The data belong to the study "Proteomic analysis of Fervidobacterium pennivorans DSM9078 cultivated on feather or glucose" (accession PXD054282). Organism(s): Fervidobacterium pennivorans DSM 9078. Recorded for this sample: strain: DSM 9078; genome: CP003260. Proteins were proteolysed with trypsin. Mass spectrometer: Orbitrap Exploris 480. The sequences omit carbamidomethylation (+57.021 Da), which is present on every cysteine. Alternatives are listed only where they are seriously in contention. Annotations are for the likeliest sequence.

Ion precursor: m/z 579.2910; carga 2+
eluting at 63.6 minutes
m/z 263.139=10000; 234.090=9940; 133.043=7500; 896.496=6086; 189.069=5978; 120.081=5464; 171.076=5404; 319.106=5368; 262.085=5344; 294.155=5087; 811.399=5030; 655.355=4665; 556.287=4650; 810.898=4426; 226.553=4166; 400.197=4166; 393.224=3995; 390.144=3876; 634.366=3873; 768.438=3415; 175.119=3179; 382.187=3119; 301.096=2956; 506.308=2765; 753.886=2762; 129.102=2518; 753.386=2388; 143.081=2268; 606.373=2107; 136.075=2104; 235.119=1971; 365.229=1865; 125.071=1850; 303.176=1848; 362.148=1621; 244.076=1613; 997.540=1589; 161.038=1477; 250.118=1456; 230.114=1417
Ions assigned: 263.139 -> y2 +PF, 400.197 -> y3 +H, 556.287 -> y5 +GV, 655.355 -> y6 +V, 768.438 -> y7 +L, 896.496 -> y9 +GA, 997.540 -> y10 +T, 262.085 -> b2 +CT, 319.106 -> b3 +G, 390.144 -> b4 +A, 382.187 -> y3-H2O, 244.076 -> b2-H2O, 301.096 -> b3-H2O, 133.043 -> a1, 234.090 -> a2, 362.148 -> a4, 230.114 -> internal TGA, 235.119 -> internal HP, 294.155 -> internal GVH, 393.224 -> internal VGVH, 120.081 -> immonium F
Hits: {"CTGALVGVHPF": 0.99}
Modifications: only the fixed ones | Formula: C52H80N14O14S | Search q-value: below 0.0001 | Observed mass: 1156.567 Da | Order not shown by the fragments: G7-V8, P10-F11